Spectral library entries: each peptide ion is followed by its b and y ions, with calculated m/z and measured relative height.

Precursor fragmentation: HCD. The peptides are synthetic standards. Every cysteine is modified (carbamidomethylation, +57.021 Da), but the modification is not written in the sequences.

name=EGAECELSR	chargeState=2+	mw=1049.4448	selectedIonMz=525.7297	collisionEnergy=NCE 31
m/z | I(rel) | annotation
175.12 | 1500 | y1
187.07 | 1300 | b2
258.11 | 800 | b3
262.15 | 4799 | y2
332.66 | 1000 | y5 2+
375.24 | 4099 | y3
387.15 | 200 | b4
397.18 | 300 | y6 2+
504.28 | 5297 | y4
664.31 | 9999 | y5
793.35 | 3701 | y6
864.39 | 1400 | y7
921.41 | 1000 | y8

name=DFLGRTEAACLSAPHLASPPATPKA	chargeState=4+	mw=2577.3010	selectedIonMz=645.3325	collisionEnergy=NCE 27
m/z | I(rel) | annotation
218.15 | 263 | y2
263.10 | 4211 | b2
315.20 | 2368 | y3
341.20 | 526 | y7 2+
376.19 | 526 | b3
445.72 | 789 | b8 2+
481.24 | 1053 | b9 2+
539.95 | 1053 | y16 3+
545.31 | 526 | y11 2+
561.26 | 526 | b10 2+
563.63 | 263 | y17 3+
584.34 | 526 | y6
589.31 | 263 | b5
593.83 | 2895 | y12 2+
629.35 | 1053 | y13 2+
672.87 | 5000 | y14 2+
681.39 | 1053 | y7
729.41 | 4472 | y15 2+
735.05 | 5790 | y22 3+
768.43 | 1053 | y8
772.74 | 9999 | y23 3+
809.42 | 3420 | y16 2+
819.40 | 789 | b7
839.46 | 1053 | y9
844.94 | 1053 | y17 2+
880.46 | 526 | y18 2+
890.44 | 1053 | b8
949.46 | 263 | b18 2+
952.55 | 263 | y10
961.47 | 1842 | b9
1121.50 | 526 | b10

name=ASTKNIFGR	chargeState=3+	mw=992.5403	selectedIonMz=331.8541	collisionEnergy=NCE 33
m/z | I(rel) | annotation
159.08 | 900 | b2
175.12 | 2900 | y1
232.14 | 6098 | y2
367.72 | 800 | y6 2+
379.21 | 7997 | y3
492.29 | 4199 | y4
502.26 | 1400 | b5
606.34 | 9999 | y5
734.43 | 2099 | y6

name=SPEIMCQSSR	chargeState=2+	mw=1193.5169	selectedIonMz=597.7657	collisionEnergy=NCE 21
m/z | I(rel) | annotation
185.09 | 1817 | b2
314.13 | 4545 | b3
349.18 | 909 | y3
427.22 | 3635 | b4
477.24 | 909 | y4
505.72 | 1817 | y8 2+
554.25 | 3635 | y9 2+
558.26 | 1817 | b5
637.27 | 4545 | y5
768.31 | 9999 | y6
881.40 | 3635 | y7
1010.44 | 2727 | y8

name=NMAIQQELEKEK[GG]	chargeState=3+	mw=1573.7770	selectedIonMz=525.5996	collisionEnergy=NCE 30
m/z | I(rel) | annotation
246.09 | 9999 | b2
261.16 | 3999 | y1
317.13 | 8900 | b3
380.71 | 600 | y5 2+
390.20 | 1700 | y2
430.21 | 2600 | b4
509.26 | 500 | y7 2+
518.29 | 5600 | y3
558.27 | 1300 | b5
573.29 | 1999 | y8 2+
629.84 | 1100 | y9 2+
647.34 | 7900 | y4
665.35 | 1600 | y10 2+
686.33 | 1000 | b6
730.87 | 1400 | y11 2+
760.42 | 8300 | y5
815.37 | 1100 | b7
889.46 | 4699 | y6
1017.52 | 2900 | y7
1145.58 | 800 | y8

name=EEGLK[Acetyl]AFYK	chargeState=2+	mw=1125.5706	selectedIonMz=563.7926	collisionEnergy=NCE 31
m/z | I(rel) | annotation
147.11 | 2600 | y1
259.09 | 1000 | b2
310.18 | 4199 | y2
316.11 | 600 | b3
349.70 | 1000 | y5 2+
406.24 | 1000 | y6 2+
434.75 | 700 | y7 2+
457.24 | 3401 | y3
528.28 | 8398 | y4
670.34 | 200 | b6
698.39 | 9999 | y5
811.47 | 900 | y6
868.49 | 6601 | y7
997.54 | 300 | y8

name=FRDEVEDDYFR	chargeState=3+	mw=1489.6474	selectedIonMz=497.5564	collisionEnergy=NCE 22
m/z | I(rel) | annotation
175.12 | 1000 | y1
243.13 | 600 | y3 2+
274.63 | 1000 | b4 2+
300.64 | 500 | y4 2+
304.18 | 300 | b2
322.19 | 4299 | y2
324.16 | 1400 | b5 2+
358.16 | 1300 | y5 2+
388.68 | 2400 | b6 2+
419.20 | 300 | b3
422.68 | 900 | y6 2+
446.20 | 1300 | b7 2+
472.21 | 100 | y7 2+
485.25 | 4599 | y3
503.71 | 900 | b8 2+
548.25 | 7499 | b4
600.28 | 4299 | y4
647.31 | 9198 | b5
672.30 | 300 | y10 2+
715.30 | 9999 | y5
776.36 | 2400 | b6
844.35 | 3899 | y6
891.38 | 600 | b7
1006.41 | 700 | b8

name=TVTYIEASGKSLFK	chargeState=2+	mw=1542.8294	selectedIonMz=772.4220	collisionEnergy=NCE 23
m/z | I(rel) | annotation
147.11 | 1000 | y1
201.12 | 1999 | b2
294.18 | 1000 | y2
302.17 | 1600 | b3
407.27 | 200 | y3
465.23 | 1100 | b4
494.30 | 800 | y4
540.31 | 600 | y10 2+
578.32 | 800 | b5
621.84 | 1800 | y11 2+
672.36 | 9999 | y12 2+
679.41 | 1100 | y6
707.36 | 400 | b6
721.90 | 600 | y13 2+
766.45 | 1800 | y7
778.40 | 400 | b7
837.48 | 2199 | y8
865.43 | 200 | b8
966.53 | 4499 | y9
1050.55 | 200 | b10
1079.61 | 2700 | y10
1137.58 | 200 | b11
1242.67 | 1000 | y11
1250.66 | 500 | b12
1343.72 | 1800 | y12
1397.73 | 400 | b13